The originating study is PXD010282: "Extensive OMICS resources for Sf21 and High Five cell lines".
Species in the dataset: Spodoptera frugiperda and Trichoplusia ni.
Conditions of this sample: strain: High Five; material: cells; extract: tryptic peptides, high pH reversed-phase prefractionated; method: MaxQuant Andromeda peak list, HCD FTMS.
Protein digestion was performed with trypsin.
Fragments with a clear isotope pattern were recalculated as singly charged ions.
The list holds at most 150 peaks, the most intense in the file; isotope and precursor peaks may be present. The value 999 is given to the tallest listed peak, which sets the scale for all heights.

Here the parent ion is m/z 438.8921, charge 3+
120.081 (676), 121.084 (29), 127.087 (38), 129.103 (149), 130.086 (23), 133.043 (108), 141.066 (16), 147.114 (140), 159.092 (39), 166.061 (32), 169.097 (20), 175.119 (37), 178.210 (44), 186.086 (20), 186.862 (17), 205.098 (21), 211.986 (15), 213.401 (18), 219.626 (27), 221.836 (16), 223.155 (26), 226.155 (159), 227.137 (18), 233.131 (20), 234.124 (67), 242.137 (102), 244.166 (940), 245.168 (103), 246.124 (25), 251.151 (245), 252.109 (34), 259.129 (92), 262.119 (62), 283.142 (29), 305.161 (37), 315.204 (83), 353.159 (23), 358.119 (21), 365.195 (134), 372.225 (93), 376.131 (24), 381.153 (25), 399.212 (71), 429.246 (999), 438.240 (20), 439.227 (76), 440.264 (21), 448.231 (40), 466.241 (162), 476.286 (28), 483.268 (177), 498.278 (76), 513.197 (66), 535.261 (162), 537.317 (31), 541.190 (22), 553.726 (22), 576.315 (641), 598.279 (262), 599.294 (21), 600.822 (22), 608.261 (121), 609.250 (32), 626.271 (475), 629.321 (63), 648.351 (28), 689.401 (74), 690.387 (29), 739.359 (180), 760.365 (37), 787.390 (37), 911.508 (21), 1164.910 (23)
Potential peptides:
* IHNTC(cam)LFGGAPK | almost certain, 99%
Mods: carbamidomethylation on C5 | Calculated mass: 1313.6550 Da | Explained intensity: 78% | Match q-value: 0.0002 | Order taken from the database: I1-H2
Annotated peaks:
* 147.114 = y1+
* 244.166 = y2+
* 315.204 = y3+
* 372.225 = y4+
* 429.246 = y5+
* 576.315 = y6+
* 689.401 = y7+
* 251.151 = b2+
* 365.195 = b3+
* 466.241 = b4+
* 626.271 = b5+
* 739.359 = b6+
* 129.103 = y1-H2O+
* 130.086 = y1-NH3+
* 226.155 = y2-H2O+
* 227.137 = y2-NH3+
* 448.231 = b4-H2O+
* 608.261 = b5-H2O+
* 609.250 = b5-NH3+
* 223.155 = a2+
* 598.279 = a5+
* 169.097 = internal-AP
* 186.086 = internal-GGA
* 205.098 = internal-FG
* 252.109 = internal-HN
* 262.119 = internal-FGG
* 283.142 = internal-GGAP
* 353.159 = internal-HNT
* 358.119 = internal-NTC(cam)-H2O
* 376.131 = internal-NTC(cam)
* 120.081 = immonium F
* 133.043 = immonium C(cam)
* 121.084 = immonium F 13C
* 245.168 = y2+ 13C